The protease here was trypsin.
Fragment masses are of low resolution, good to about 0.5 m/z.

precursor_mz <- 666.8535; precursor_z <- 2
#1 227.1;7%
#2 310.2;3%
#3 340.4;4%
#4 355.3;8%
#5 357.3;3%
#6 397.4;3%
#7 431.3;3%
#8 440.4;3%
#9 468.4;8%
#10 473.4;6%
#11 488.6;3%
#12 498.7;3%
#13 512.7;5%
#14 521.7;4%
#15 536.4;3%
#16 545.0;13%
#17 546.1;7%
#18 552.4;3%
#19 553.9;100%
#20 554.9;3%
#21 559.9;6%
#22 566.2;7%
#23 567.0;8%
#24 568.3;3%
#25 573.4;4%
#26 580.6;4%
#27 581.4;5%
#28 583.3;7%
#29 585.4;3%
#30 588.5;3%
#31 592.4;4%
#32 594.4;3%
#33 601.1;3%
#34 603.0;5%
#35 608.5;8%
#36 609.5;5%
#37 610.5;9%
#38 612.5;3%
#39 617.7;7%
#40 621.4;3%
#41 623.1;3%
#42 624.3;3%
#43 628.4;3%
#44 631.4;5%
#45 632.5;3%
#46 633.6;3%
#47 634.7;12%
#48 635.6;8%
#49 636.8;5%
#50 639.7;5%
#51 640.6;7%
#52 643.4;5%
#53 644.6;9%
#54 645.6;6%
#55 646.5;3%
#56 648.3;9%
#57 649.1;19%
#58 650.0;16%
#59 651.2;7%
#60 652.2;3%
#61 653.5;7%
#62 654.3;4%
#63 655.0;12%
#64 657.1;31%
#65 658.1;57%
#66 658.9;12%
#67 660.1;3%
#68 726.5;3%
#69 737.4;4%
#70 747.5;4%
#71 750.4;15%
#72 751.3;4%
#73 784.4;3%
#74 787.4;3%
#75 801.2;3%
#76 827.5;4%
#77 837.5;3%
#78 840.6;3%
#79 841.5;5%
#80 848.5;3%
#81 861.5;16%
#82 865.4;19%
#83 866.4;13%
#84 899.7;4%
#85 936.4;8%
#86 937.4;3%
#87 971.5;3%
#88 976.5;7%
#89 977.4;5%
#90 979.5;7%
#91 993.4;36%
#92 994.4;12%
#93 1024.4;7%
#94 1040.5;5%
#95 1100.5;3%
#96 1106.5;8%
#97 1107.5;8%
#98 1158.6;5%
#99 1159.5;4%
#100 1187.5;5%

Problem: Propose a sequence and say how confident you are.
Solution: LLIGADGM[Oxidation]NSAVR [secure]

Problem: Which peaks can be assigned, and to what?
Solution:
* 553.9 = y11^2
* 658.1 = prec-H2O^2
* 993.4 = y10
* 865.4 = y8
* 750.4 = y7
* 545.0 = y11-H2O^2
* 866.4 = y8+i
* 994.4 = y10+i
* 610.5 = y12^2
* 1106.5 = y11
* 468.4 = b5
* 936.4 = y9
* 227.1 = b2
* 583.3 = b6
* 1158.6 = b12
* 751.3 = y7+i
* 340.4 = b3
* 1159.5 = b12+i
* 440.4 = a5
* 937.4 = y9+i
* 397.4 = b4
* 787.4 = b8

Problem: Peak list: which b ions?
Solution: b2, b3, b4, b5, b6, b8 and b12.